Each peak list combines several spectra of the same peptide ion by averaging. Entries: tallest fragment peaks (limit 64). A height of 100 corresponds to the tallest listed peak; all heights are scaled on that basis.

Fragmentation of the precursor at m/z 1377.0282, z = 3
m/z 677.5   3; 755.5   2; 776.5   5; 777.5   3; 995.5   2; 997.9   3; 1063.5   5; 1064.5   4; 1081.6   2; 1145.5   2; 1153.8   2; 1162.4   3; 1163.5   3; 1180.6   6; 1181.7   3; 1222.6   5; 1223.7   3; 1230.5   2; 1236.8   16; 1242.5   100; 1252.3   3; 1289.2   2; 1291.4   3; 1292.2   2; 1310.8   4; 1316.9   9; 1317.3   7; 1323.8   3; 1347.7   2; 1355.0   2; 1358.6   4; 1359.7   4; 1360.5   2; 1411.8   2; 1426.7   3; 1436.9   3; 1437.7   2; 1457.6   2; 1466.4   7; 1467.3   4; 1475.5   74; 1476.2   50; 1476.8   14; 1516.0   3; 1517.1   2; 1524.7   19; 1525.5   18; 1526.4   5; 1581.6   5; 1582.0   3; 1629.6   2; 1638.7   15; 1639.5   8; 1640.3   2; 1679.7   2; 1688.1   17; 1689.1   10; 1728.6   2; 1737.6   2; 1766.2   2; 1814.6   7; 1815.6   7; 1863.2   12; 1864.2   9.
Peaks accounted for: [(755.5, "b8"), (776.5, "y15^2+"), (995.5, "y10"), (1081.6, "b11"), (1153.8, "y23^2+"), (1180.6, "b12"), (1181.7, "b12 13C"), (1222.6, "y12"), (1223.7, "y12 13C"), (1236.8, "y38-NH3^3+ or y38-H2O^3+"), (1242.5, "y38^3+"), (1316.9, "y27^2+"), (1426.7, "y29^2+"), (1436.9, "y14"), (1475.5, "y30^2+"), (1524.7, "y31^2+"), (1581.6, "y32^2+"), (1638.7, "y33^2+"), (1688.1, "y34^2+"), (1737.6, "y35^2+"), (1766.2, "y36^2+"), (1814.6, "y37^2+"), (1863.2, "y38^2+")]
Possible sequences: {"EAGFPPGVVNIVPGYGPTAGAAISSHMDVDKVAFTGSTQVGK": "fairly confident"}
Mods: none | Calculated monoisotopic mass: 4128.0626 Da | Matched intensity: 59% | Residues the ladder does not order: E1-F4, G14-Y15, G16-A19, G20-M27, V29-D30, K31-V32, A33-K42

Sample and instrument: The sample is from Rattus norvegicus. Acquired with CID fragmentation. Expect fragment mass errors of up to 0.5 m/z.